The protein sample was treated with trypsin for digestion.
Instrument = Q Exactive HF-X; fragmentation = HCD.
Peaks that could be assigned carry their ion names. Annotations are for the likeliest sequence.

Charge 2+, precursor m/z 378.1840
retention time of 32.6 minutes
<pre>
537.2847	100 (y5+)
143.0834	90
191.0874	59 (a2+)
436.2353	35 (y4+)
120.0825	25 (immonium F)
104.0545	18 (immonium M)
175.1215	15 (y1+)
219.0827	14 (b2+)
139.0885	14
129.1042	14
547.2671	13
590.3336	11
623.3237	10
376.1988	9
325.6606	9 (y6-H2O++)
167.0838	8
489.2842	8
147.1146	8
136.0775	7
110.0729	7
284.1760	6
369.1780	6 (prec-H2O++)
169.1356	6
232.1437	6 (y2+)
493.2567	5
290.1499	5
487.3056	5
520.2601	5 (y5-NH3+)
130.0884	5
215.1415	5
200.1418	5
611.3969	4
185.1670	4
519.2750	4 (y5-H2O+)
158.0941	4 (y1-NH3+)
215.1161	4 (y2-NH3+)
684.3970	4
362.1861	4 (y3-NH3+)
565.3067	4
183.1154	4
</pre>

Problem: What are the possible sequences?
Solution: SMTGFGR
Confidence: very strong

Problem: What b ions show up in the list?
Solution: b2.